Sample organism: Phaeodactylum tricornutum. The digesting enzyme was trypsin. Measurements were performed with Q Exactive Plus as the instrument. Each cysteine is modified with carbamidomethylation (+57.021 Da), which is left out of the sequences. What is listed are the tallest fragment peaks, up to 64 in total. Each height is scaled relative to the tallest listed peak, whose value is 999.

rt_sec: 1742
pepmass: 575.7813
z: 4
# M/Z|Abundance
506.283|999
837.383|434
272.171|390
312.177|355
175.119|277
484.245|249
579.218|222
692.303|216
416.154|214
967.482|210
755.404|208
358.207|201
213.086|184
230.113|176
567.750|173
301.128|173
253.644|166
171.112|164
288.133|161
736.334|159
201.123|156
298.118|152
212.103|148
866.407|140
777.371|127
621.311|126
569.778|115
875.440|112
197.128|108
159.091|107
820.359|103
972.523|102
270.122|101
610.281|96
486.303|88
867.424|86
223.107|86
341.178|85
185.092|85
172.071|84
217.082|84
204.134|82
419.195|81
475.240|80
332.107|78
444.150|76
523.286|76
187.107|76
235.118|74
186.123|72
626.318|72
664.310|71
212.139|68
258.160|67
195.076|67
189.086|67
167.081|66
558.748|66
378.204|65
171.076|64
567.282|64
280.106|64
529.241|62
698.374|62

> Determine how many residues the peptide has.
20 amino acid residues.

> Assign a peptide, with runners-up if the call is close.
1. YHDYLQTQIGNPDGPDKPNK (99%)

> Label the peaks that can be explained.
358.207 y3, 486.303 y4, 698.374 y6, 755.404 y7, 378.204 y7^2, 967.482 y9, 484.245 y9^2, 569.778 y11^2, 626.318 y12^2, 301.128 b2, 416.154 b3, 579.218 b4, 692.303 b5, 820.359 b6, 341.178 y3-NH3, 475.240 y9-H2O^2, 664.310 a5, 529.241 HDYL internal, 610.281 PDGPDK internal

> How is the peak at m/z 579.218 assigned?
At m/z 579.218 the ion is b4, which denotes the first 4 residues (YHDY), charge 1+.